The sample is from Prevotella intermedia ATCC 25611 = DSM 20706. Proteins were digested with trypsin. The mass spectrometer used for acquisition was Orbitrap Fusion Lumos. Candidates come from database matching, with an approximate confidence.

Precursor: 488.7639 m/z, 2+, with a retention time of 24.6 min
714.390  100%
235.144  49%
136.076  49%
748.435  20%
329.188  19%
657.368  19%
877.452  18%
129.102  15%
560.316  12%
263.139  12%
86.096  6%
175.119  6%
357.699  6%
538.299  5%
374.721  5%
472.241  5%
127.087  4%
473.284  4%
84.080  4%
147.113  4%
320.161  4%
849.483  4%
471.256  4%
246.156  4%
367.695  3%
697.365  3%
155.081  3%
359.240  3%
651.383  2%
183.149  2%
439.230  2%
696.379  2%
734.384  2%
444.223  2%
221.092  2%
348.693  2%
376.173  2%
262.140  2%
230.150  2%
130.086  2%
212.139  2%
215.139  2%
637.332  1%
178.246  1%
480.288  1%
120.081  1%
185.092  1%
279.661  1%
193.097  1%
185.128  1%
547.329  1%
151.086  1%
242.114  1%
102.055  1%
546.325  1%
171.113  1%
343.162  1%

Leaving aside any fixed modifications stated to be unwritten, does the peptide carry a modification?
No modification to report.

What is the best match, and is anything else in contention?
{"VYGPSNIAR": "secure"}

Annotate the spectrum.
714.39 → y7
235.14 → a2
136.08 → immonium Y
329.19 → y6++
657.37 → y6
877.45 → y8
560.32 → y5
263.14 → b2
86.10 → immonium L/I
175.12 → y1
357.70 → y7++
127.09 → int GP-CO
473.28 → y4
320.16 → b3
246.16 → y2
697.37 → y7-NH3
155.08 → int GP
359.24 → y3
439.23 → y8++
696.38 → y7-H2O
221.09 → int YG
348.69 → y7-H2O++
185.09 → int PS
193.10 → int YG-CO
185.13 → int IA
242.11 → int GPS